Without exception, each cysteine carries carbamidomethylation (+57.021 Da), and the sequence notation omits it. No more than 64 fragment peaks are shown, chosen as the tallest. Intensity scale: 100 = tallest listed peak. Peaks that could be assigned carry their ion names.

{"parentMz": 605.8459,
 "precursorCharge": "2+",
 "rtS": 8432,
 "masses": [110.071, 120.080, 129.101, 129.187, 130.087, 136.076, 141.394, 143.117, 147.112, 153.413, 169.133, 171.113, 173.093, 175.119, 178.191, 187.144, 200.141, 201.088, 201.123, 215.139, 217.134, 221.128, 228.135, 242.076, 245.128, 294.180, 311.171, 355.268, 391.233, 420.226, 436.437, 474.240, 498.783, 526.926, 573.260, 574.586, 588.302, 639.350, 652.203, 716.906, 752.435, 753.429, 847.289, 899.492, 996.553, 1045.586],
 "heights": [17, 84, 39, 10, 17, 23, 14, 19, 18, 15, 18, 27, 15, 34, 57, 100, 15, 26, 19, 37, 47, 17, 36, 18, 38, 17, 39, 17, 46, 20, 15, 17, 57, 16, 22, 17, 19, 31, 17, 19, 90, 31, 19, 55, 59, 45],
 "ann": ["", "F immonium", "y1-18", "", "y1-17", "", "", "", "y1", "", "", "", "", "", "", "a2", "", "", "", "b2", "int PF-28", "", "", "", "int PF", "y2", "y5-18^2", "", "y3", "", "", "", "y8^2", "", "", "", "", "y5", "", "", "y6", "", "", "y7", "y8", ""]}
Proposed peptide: TLPFLFTPFK
Posterior probability: 0.99
Close rivals: nothing close
Modified residues: none | Formula: C63H91N11O13 | Theoretical neutral mass: 1209.6798 Da | Precursor mass error: -2.1 ppm | Intensity explained: 54% | Backbone bonds with an ion: 7 of 9 | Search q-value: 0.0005 | Source protein: GPI ethanolamine phosphate transferase 1 (PIGN, O95427) | Organism: Homo sapiens | Specificity: one end was not made by the enzyme | Residues whose order the peaks leave open: T1-L2, F6-T7

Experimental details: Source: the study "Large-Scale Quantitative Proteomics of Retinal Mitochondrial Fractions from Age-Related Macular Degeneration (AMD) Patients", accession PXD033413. Sample organism: Homo sapiens. Sample conditions: material: retinal pigment epithelium, organelle-enriched fraction; clinical group: no AMD (Minnesota Grading System stage 1). Proteins were digested with trypsin. Data acquired on Orbitrap Fusion Lumos.